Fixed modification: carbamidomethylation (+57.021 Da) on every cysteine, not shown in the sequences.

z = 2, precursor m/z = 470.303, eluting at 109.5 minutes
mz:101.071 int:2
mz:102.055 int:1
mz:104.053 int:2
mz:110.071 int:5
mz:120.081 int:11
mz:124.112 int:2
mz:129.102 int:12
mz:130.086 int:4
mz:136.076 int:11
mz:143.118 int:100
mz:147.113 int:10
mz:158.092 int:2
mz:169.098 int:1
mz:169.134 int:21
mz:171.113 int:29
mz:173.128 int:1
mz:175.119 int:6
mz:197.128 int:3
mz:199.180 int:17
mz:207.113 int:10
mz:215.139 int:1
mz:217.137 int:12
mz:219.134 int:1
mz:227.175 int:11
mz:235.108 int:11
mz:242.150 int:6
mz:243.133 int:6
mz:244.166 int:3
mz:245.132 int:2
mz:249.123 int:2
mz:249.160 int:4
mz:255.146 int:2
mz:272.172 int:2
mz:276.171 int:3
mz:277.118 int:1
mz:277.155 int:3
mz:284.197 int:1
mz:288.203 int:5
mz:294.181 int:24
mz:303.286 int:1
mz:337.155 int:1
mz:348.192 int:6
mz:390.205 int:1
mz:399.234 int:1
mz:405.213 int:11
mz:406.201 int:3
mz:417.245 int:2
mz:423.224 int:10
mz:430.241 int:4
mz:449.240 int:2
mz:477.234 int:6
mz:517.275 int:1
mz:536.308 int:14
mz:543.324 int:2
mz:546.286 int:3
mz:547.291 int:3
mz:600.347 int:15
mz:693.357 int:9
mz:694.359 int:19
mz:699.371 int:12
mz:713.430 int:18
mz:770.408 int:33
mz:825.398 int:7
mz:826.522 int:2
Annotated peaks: {"175.119": "y1 +R", "272.172": "y2 +P", "430.241": "y4 +GT", "543.324": "y5 +L", "600.347": "y6 +G", "713.430": "y7 +L", "826.522": "y8 +L", "227.175": "b2 +IL", "158.092": "y1-NH3", "255.146": "y2-NH3", "207.113": "y4-NH3++", "199.180": "a2"}
Proposed peptides:
* ILLGLGTPR, 0.99
Monoisotopic mass: 938.5913 Da; Share of listed intensity explained: 17%; Backbone bonds with an ion: 7 of 8; Protein: Tuberin (TSC2, P49815); Neutral mass: 938.591 Da; Order not fixed by the main ion series: G6-T7

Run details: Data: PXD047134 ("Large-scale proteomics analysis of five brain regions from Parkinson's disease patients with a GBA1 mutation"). Biological source: Homo sapiens. Tissue lysed in 5% SDS, S-Trap digestion with trypsin, nanoUPLC C18 (T3 HSS) 150 min gradient, Q Exactive HFX, data-dependent acquisition Top20. Experimental condition: material: brain tissue; clinical group: idiopathic Parkinson's disease. Protease for the digest: trypsin. Peptides were fragmented with HCD.